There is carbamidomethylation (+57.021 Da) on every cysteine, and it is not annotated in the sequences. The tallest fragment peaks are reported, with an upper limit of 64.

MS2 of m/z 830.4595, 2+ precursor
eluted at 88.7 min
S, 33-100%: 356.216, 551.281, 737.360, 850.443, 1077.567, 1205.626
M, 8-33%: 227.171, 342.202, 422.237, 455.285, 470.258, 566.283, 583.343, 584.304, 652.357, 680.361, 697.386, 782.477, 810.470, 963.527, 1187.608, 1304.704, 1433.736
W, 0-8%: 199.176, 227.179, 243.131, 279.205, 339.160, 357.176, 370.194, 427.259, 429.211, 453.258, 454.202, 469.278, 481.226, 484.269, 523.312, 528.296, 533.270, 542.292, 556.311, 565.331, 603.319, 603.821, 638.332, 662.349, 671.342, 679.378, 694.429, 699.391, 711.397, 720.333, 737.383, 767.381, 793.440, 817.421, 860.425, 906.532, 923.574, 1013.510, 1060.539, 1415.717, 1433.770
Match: IIEVQNLIWEFQK [0.99]
PTMs: none
Formula: C79H122N18O21
Calculated monoisotopic mass: 1658.9032 Da
Precursor error: +0.8 ppm
Share of listed intensity explained: 82%
Backbone bonds with an ion: 9 of 12
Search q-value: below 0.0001
Neutral mass: 1658.904 Da
Residues the ladder does not order: F11-K13
Assignments: 737.360: y5, 850.443: y6, 356.216: b3, 1077.567: y8, 551.281: y4, 1205.626: y9, 810.470: b7, 1187.608: y9-H2O, 1433.736: y11, 697.386: b6, 422.237: y3, 1304.704: y10, 342.202: internal-IEV, 963.527: y7, 470.258: internal-IEVQ, 680.361: b6-NH3, 455.285: b4, 583.343: b5, 782.477: a7, 469.278: internal-QNLI, 603.821: y9++ 13C, 793.440: b7-NH3, 906.532: b8-NH3, 243.131: internal-IE, 1415.717: y11-H2O, 1060.539: y8-NH3, 542.292: internal-LIWE, 533.270: y4-H2O, 565.331: b5-H2O, 603.319: y9++, 357.176: internal-EVQ, 679.378: b6-H2O, 429.211: internal-IWE, 720.333: y5-NH3

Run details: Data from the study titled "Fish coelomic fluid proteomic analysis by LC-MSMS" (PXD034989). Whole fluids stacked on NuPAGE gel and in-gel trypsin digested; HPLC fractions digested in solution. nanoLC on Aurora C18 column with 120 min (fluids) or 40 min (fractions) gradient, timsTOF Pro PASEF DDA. Digestion enzyme: trypsin. MS instrument: timsTOF Pro.